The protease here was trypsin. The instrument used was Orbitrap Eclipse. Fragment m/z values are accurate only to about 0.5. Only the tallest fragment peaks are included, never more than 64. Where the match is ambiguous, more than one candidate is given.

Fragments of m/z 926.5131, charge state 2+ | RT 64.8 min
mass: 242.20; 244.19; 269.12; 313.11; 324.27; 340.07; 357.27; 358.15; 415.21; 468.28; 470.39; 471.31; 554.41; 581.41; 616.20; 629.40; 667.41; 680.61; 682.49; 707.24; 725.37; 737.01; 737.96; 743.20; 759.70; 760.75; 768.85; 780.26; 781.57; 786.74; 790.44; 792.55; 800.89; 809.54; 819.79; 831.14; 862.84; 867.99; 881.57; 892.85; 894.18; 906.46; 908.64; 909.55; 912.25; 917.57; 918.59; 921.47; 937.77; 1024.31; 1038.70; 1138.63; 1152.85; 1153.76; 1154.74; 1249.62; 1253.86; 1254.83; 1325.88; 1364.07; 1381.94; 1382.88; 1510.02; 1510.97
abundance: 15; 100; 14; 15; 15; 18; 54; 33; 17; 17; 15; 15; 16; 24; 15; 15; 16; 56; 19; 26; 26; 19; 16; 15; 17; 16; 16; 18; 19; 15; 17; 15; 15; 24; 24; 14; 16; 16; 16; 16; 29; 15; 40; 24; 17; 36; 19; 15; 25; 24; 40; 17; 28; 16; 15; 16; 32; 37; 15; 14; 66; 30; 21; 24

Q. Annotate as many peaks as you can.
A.
- y(2) +PK, 244.19
- y(3) +L, 357.27
- y(4) +L, 470.39
- y(6) +PL, 680.61
- y(7) +E, 809.54
- y(8) +Q, 937.77
- y(9) +T, 1038.70
- y(10) +N, 1152.85
- y(11) +T, 1253.86
- y(13) +GA, 1381.94
- y(15) +GA, 1510.02
- b(6), 471.31
- y(7)-NH3, 792.55
- b(8)-H2O, 581.41
- b(9)-H2O, 682.49
- precursor-H2O^2+, 917.57
- y(10) isotope, 1153.76
- y(15) isotope, 1510.97

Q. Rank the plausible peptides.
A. AALSGAGATNTQEPLLLPK
Probability: 99%

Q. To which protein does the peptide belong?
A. Dipeptidyl peptidase 1 (CPC1, A0A125YXF9), residues 399 to 417.